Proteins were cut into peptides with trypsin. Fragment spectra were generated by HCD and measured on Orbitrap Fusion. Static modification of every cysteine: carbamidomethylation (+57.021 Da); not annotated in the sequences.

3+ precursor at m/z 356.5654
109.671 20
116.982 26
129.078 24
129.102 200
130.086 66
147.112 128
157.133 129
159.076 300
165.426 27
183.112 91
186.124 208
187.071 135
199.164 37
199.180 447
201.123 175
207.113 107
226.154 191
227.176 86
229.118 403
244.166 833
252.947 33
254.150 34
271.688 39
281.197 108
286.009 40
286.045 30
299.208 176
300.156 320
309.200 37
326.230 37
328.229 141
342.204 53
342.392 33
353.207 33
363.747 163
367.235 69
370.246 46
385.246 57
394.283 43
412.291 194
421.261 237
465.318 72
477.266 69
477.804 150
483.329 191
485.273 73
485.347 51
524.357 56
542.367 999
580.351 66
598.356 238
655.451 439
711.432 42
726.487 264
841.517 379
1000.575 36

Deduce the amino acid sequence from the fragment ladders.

Charge 3+ and m/z 356.5654 put the neutral mass of the precursor at 1066.674 Da.

y ladder (C-terminus first), start = water + proton (19.018):
y1 147.112: +128.094 = K
y2 244.166: +97.054 = P
y4 485.347: +241.181 = a gap that could be K + L/I
y5 542.367: +57.020 = G
y6 655.451: +113.084 = L/I
y7 726.487: +71.036 = A
y8 841.517: +115.030 = D
From the final y ion to the whole peptide (MH+): 226.16 = maybe L/I + L/I

From the N-terminus, the b series, with one proton (1.007) as its origin:
b2 227.176: +226.169 = maybe L/I + L/I
b3 342.204: +115.028 = D

Combined: {226.169}DALG{241.181}PK. These steps give only the mass of each gap. Each L may be isoleucine.

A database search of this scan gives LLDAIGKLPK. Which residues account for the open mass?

226.169 Da is LL, whose residues add up to 226.168.
241.181 Da is KL, whose residues add up to 241.179.
Peptide mass: 1066.675 Da (calculated).

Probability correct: 99%
Marked peaks:
- 129.102: y1-H2O
- 130.086: y1-NH3
- 147.112: y1
- 159.076: int DA-CO
- 186.124: int GK
- 187.071: int DA
- 199.180: a2
- 201.123: int LD-CO
- 226.154: y2-H2O
- 227.176: b2
- 229.118: int LD
- 244.166: y2
- 271.688: y5++
- 299.208: int IGK
- 300.156: int LDA
- 328.229: y6++
- 342.204: b3
- 363.747: y7++
- 370.246: int AIGK
- 412.291: int IGKL
- 421.261: y8++
- 477.804: y9++
- 485.347: y4
- 542.367: y5
- 655.451: y6
- 726.487: y7
- 841.517: y8